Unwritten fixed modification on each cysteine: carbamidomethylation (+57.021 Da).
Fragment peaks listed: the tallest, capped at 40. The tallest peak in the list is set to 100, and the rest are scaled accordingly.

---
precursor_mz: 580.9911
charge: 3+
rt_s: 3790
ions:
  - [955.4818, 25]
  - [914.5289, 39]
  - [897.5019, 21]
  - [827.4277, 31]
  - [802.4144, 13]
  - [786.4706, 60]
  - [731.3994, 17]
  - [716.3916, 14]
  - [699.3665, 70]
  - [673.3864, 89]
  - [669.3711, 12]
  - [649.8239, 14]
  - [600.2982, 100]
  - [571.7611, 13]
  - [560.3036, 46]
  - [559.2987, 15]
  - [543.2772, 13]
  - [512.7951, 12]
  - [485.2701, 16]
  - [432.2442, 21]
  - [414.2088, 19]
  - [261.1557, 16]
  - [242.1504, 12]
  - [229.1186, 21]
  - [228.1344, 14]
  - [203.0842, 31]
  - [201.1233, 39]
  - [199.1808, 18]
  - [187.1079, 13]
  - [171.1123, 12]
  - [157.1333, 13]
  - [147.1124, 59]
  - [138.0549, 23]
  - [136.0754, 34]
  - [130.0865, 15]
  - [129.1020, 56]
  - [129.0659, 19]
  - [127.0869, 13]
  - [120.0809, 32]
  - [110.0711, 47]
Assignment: KQEVDVQQLIQDAVK (probable, 90%)
Elemental formula: C75H129N21O26 | Theoretical neutral mass: 1739.9418 Da | Error: +5.6 ppm | Explained intensity: 71% | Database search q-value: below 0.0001 | Species: Mus musculus | Neutral mass: 1739.951 Da | Residues the ladder does not order: K1-V4, D12-V14
Labelled peaks:
m/z 600.2982: b5
m/z 673.3864: y6
m/z 699.3665: b6
m/z 786.4706: y7
m/z 147.1124: y1
m/z 129.1020: y1-H2O
m/z 560.3036: y5
m/z 201.1233: internal-EV-CO
m/z 914.5289: y8
m/z 120.0809: b2-H2O^2
m/z 827.4277: b7
m/z 955.4818: b8
m/z 432.2442: y4
m/z 897.5019: y8-NH3
m/z 229.1186: internal-EV
m/z 485.2701: b4
m/z 130.0865: y1-NH3
m/z 228.1344: internal-VQ
m/z 543.2772: y5-NH3
m/z 512.7951: y9-H2O^2
m/z 171.1123: internal-AV
m/z 242.1504: internal-QL
m/z 669.3711: y12-H2O^2

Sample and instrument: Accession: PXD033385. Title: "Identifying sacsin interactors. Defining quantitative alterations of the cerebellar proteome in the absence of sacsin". The study covers Homo sapiens and Mus musculus. Sample details: strain: C57BL/6; material: cerebellum; genotype: Sacs knockout; extract: whole tissue lysate (8 M urea); method: Orbitrap Exploris 480. Peptides were generated by digestion with trypsin. Precursors were fragmented using HCD.